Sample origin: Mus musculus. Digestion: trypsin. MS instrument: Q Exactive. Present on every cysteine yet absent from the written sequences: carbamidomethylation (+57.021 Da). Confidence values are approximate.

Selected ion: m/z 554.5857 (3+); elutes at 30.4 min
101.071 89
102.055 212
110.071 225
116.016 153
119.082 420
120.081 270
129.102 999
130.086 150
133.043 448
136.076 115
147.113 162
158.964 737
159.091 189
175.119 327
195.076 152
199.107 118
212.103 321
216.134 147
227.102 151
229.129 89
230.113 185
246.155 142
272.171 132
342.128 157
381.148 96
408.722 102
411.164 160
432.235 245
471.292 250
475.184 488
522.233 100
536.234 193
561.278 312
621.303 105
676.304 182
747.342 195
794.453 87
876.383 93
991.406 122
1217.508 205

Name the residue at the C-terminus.
The residue is arginine (R).

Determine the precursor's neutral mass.
Taking the proton mass 1.00728 off the m/z and then multiplying by 3 gives 1660.735 Da.

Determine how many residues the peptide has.
14 residues long.

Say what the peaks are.
* 175.119 = y1
* 212.103 = b2-18
* 561.278 = y4
* 432.235 = y3
* 102.055 = Imm-E
* 1217.508 = y10
* 747.342 = y6
* 159.091 = Imm-W
* 230.113 = b2
* 676.304 = y5
* 342.128 = internal-PED
* 246.155 = y2
* 991.406 = y8
* 876.383 = y7
* 229.129 = y2-17
* 101.071 = Imm-Q

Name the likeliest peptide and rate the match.
- TQSKPEDEADEWAR, probability 0.99

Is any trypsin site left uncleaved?
The peptide contains none.

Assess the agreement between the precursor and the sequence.
Compared with the calculated m/z (554.5849), the error amounts to +1.4 ppm.